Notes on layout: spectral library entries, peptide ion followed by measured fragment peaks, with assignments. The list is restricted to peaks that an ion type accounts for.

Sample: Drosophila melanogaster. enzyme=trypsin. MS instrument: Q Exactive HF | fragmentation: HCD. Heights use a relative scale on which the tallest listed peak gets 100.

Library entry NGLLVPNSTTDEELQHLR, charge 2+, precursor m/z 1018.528
1751.877 / 2 <y15>, 1638.800 / 8 <y14>, 1539.745 / 100 <y13>, 1522.719 / 6 <y13-NH3>, 1521.727 / 3 <y13-H2O>,
1328.634 / 5 <y11>, 1241.607 / 3 <b12>, 1140.553 / 5 <y9>, 1039.520 / 2 <y8>, 924.493 / 6 <y7>,
819.911 / 3 <y14++>, 795.455 / 2 <y6>, 770.375 / 11 <y13++>, 761.867 / 2 <y13-NH3++>, 761.363 / 2 <y13-H2O++>,
666.407 / 2 <y5>, 553.321 / 1 <y4>, 497.310 / 3 <b5>, 480.285 / 3 <b5-NH3>, 469.316 / 3 <a5>,
425.265 / 2 <y3>, 398.241 / 21 <b4>, 381.215 / 5 <b4-NH3>, 299.136 / 1 <int PNS>, 288.202 / 1 <y2>,
285.156 / 33 <b3>, 284.198 / 2 <int GLL>, 257.161 / 4 <a3>, 212.105 / 1 <int PN>, 175.120 / 1 <y1>,
172.072 / 3 <b2>
ID confidence: secure

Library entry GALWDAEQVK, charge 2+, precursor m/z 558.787
875.426 / 43 <y7>, 689.348 / 53 <y6>, 574.323 / 16 <y5>, 543.251 / 4 <b5>, 444.175 / 7 <int DAEQ>,
429.706 / 4 <y7-NH3++>, 374.242 / 7 <y3>, 302.116 / 5 <int WD>, 300.170 / 5 <int LW>, 272.177 / 4 <int LW-CO>,
246.184 / 4 <y2>, 242.151 / 8 <b3>, 228.135 / 4 <int QV>, 159.092 / 25 <Imm-W>, 147.113 / 18 <y1>,
130.087 / 9 <y1-NH3>, 129.103 / 11 <y1-H2O>, 129.066 / 4 <b2>, 102.055 / 3 <Imm-E>, 101.072 / 8 <a2>,
86.097 / 100 <Imm-L/I>, 84.081 / 11 <Imm-K-NH3>, 84.045 / 6 <Imm-E-H2O>
ID confidence: secure

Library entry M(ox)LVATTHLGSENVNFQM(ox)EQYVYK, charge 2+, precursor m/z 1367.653
2101.967 / 30 <y17>, 2098.981 / 21 <b19-CH4SO>, 2038.963 / 39 <y17-CH4SO isotope>, 2037.963 / 25 <y17-CH4SO>, 1965.896 / 45 <y16 isotope>,
1964.909 / 28 <y16>, 1901.906 / 65 <y16-CH4SO isotope>, 1900.901 / 35 <y16-CH4SO>, 1794.790 / 26 <y14>, 1758.838 / 34 <b16>,
1707.736 / 18 <y13>, 1631.787 / 47 <b15 isotope>, 1630.773 / 41 <b15>, 1578.741 / 19 <y12>, 1567.786 / 41 <b15-CH4SO isotope>,
1566.797 / 35 <b15-CH4SO>, 1484.714 / 34 <b14 isotope>, 1483.707 / 32 <b14>, 1465.703 / 21 <b14-H2O>, 1419.724 / 37 <b14-CH4SO>,
1369.683 / 62 <b13>, 1365.613 / 39 <y10>, 1301.623 / 35 <y10-CH4SO>, 1270.611 / 40 <b12>, 1252.565 / 23 <y9 isotope>,
1251.569 / 19 <y9>, 1156.577 / 49 <b11>, 1104.495 / 19 <y8>, 1051.989 / 35 <y17++ isotope>, 1051.481 / 19 <y17++>,
1041.497 / 19 <y8-CH4SO isotope>, 1040.503 / 19 <y8-CH4SO>, 976.451 / 21 <y7>, 940.485 / 25 <b9>, 912.447 / 32 <y7-CH4SO>,
883.475 / 75 <b8>, 829.410 / 41 <y6>, 819.476 / 82 <b8-CH4SO>, 770.397 / 63 <b7>, 752.378 / 37 <b7-H2O>,
706.386 / 38 <b7-CH4SO>, 700.370 / 38 <y5>, 615.320 / 21 <b6-H2O>, 572.310 / 71 <y4>, 431.232 / 22 <b4>,
409.245 / 53 <y3>, 405.145 / 22 <int QM(ox)E>, 360.195 / 74 <b3>, 310.177 / 100 <y2>, 261.128 / 39 <b2>
ID confidence: secure

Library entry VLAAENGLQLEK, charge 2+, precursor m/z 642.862
1185.647 / 9 <y11>, 1072.564 / 100 <y10>, 1001.528 / 55 <y9>, 984.517 / 9 <y9-NH3>, 930.494 / 32 <y8>,
912.478 / 9 <y8-H2O>, 801.446 / 34 <y7>, 687.408 / 16 <y6>, 584.813 / 13 <y11-NH3++>, 517.301 / 13 <y4>,
500.278 / 9 <y4-NH3>, 389.242 / 11 <y3>, 355.238 / 6 <b4>, 284.195 / 28 <b3>, 276.157 / 5 <y2>,
256.167 / 5 <int LAA>, 213.161 / 66 <b2>, 185.165 / 86 <a2>, 185.128 / 11 <int LA>, 147.113 / 26 <y1>,
143.082 / 11 <int AA>, 130.086 / 11 <y1-NH3>, 129.103 / 9 <y1-H2O>, 102.056 / 12 <Imm-E>
ID confidence: secure

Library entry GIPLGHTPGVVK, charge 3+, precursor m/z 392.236
907.545 / 7 <y9>, 794.449 / 19 <y8>, 600.377 / 8 <y6>, 506.276 / 5 <int PLGHT>, 502.799 / 10 <y10++>,
499.325 / 33 <y5>, 454.269 / 9 <y9++>, 405.226 / 10 <int PLGH>, 402.273 / 6 <y4>, 254.150 / 10 <int PGV>,
246.182 / 10 <y2>, 211.145 / 9 <int IP>, 183.149 / 23 <int IP-CO>, 171.114 / 12 <b2>, 147.113 / 23 <y1>,
143.118 / 100 <a2>, 130.087 / 15 <y1-NH3>, 129.103 / 17 <y1-H2O>, 110.072 / 4 <Imm-H>, 86.097 / 43 <Imm-L/I>,
84.082 / 14 <Imm-K-NH3>
ID confidence: secure